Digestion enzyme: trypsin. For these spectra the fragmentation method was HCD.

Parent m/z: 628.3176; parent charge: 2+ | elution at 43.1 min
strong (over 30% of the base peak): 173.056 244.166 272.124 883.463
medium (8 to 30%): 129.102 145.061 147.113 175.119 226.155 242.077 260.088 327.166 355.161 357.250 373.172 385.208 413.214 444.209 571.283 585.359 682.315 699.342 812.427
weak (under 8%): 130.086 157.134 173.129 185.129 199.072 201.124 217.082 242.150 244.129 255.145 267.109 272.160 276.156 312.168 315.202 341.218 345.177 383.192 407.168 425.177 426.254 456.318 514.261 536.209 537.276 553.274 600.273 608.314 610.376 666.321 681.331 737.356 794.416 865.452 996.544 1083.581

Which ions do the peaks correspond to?
y1-H2O 129.102
y1-NH3 130.086
a1 145.061
y1 147.113
internal LA-CO 157.134
b1 173.056
internal SL-CO 173.129
internal LA 185.129
internal SL 201.124
b2-H2O 242.077
internal LQ 242.150
b2 260.088
internal HE 267.109
internal SLA 272.160
y2 276.156
a3 345.177
b3-H2O 355.161
b3 373.172
y3 413.214
internal GTHE 425.177
b4 444.209
y4 514.261
y5-H2O 553.274
y5 571.283
y6-H2O 681.331
y6-NH3 682.315
y6 699.342
y7-H2O 794.416
y7 812.427
y8-H2O 865.452
y8 883.463
y9 996.544
y10 1083.581

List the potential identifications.
(carb)-ESLALQGTHEK, confident